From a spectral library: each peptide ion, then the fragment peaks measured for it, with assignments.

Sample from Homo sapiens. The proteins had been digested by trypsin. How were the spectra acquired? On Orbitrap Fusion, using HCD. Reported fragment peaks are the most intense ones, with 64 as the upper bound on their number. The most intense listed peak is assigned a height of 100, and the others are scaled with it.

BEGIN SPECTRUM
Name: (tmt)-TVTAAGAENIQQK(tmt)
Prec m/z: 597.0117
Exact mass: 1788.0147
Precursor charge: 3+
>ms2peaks
173.092 (6%) internal TA
181.061 (3%)
183.111 (4%)
199.072 (4%)
200.139 (12%) internal NI-CO
201.087 (9%) internal AE
226.081 (18%) internal EN-H2O
226.271 (22%)
228.134 (4%) internal NI
230.170 (42%) whole tag
230.197 (4%)
242.149 (4%) internal IQ
244.093 (9%) internal EN
244.159 (7%) y2-NH3²⁺
248.180 (4%)
258.107 (8%) internal GAE
292.685 (10%)
294.144 (10%)
299.674 (6%)
301.687 (4%)
307.694 (17%)
312.153 (3%)
313.247 (3%)
331.217 (11%) b1
337.208 (18%)
351.718 (4%)
365.717 (30%)
376.275 (65%) y1
378.230 (3%)
401.238 (6%)
430.283 (16%) b2
486.324 (6%) y2-H2O
487.307 (28%) y2-NH3
503.335 (4%) a3
504.333 (73%) y2
513.323 (3%) b3-H2O
514.318 (5%)
515.309 (3%)
531.335 (25%) b3
574.371 (5%)
579.311 (4%)
584.358 (8%) b4-H2O
602.369 (61%) b4
614.384 (11%) y3-H2O
615.365 (37%) y3-NH3
632.392 (71%) y3
634.405 (3%)
642.375 (7%)
645.415 (3%) a5
673.408 (48%) b5
730.429 (100%) b6
745.477 (9%) y4
746.466 (5%)
755.457 (6%)
773.470 (7%) a7
801.467 (52%) b7
803.486 (3%)
842.489 (5%) y5-NH3
859.513 (6%) y5
902.513 (3%) a8
930.507 (31%) b8
999.520 (4%)
1016.554 (5%) a9
1044.551 (27%) b9
END SPECTRUM
Match confidence: confident

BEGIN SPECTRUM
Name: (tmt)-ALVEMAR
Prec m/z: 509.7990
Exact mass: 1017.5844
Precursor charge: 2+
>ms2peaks
120.081 (3%)
136.075 (5%)
158.092 (26%) y1-NH3
169.133 (13%)
173.149 (3%)
175.092 (3%)
175.118 (100%) y1
185.164 (3%) internal LV-CO
186.124 (3%)
186.151 (3%)
187.108 (3%)
188.159 (7%)
197.128 (7%)
213.160 (3%) internal LV
217.081 (8%)
226.265 (3%)
229.130 (16%) y2-NH3
230.170 (53%) whole tag
246.155 (5%) y2
248.180 (9%)
249.647 (5%)
257.166 (3%)
273.119 (6%)
273.212 (14%) a1
284.158 (4%)
301.206 (28%) b1
307.177 (3%)
342.202 (4%) internal LVE
358.228 (15%)
360.168 (7%) y3-NH3
376.275 (8%)
377.195 (22%) y3
386.204 (4%)
386.298 (5%) a2
401.270 (13%)
403.228 (6%)
413.195 (4%)
414.290 (30%) b2
429.265 (37%)
485.363 (4%) a3
486.283 (4%)
488.302 (22%)
489.211 (3%) y4-NH3
498.286 (51%)
506.237 (5%) y4
513.359 (32%) b3
516.296 (81%)
605.305 (8%) y5
614.407 (8%) a4
619.302 (14%)
642.401 (74%) b4
718.383 (22%) y6
745.448 (4%) a5
773.441 (20%) b5
789.428 (13%)
797.411 (3%)
798.407 (4%)
815.424 (31%)
843.439 (3%)
844.457 (10%)
846.451 (6%)
860.462 (18%)
861.463 (49%)
912.478 (9%)
END SPECTRUM
Match confidence: confident